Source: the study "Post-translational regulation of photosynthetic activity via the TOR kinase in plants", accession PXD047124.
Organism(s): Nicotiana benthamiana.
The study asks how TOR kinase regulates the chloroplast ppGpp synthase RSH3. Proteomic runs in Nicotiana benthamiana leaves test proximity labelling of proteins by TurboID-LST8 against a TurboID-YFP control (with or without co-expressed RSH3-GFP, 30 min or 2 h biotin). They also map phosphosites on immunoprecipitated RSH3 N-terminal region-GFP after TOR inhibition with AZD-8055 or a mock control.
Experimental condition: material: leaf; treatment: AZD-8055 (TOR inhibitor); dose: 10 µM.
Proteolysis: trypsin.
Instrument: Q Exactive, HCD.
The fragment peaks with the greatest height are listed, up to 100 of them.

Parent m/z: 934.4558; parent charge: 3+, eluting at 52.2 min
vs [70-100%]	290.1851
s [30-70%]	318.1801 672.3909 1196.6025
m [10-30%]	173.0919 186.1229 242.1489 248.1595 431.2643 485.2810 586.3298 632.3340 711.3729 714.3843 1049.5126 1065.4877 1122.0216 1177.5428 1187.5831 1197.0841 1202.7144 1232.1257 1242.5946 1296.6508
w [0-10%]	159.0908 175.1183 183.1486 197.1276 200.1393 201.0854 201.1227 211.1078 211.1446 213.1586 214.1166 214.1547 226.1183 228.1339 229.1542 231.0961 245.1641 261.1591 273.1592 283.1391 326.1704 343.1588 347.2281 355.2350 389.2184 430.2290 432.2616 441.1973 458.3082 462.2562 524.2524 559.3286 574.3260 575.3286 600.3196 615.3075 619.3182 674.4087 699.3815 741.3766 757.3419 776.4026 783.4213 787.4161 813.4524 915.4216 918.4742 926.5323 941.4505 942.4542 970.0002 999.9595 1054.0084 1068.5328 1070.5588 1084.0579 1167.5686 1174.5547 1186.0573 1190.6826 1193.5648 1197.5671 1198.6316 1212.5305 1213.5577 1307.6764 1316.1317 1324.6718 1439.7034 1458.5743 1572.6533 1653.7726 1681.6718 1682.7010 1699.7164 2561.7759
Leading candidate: [Carbamidomethyl]-LFIQIMDTEDVDKFDFDPLDVTK - medium
Precursor neutral mass: 2800.346 Da
Fragment annotation: a2 = 290.1851, y6 = 672.3909, b2 = 318.1801, y21 2+ = 1242.5946, internal IQ = 242.1489, b17 2+ = 1065.4877, y2 = 248.1595, y19 2+ = 1122.0216, y20-NH3 2+ = 1177.5428, b3 = 431.2643, y9 = 1049.5126, y20 2+ = 1186.0573, internal DPL = 326.1704, y4 = 462.2562, y17 2+ = 999.9595, b4 = 559.3286, y3 = 347.2281, internal VT = 201.1227, y16 2+ = 942.4542, y12 = 1439.7034, internal FIQ = 389.2184, y11 = 1324.6718, internal PL-CO = 183.1486, y22 2+ = 1316.1317, internal FI = 261.1591, internal TE = 231.0961, b7 = 918.4742, internal IQ-CO = 214.1547, y7 = 787.4161, internal PL = 211.1446, internal DPLD = 441.1973, internal IQI = 355.2350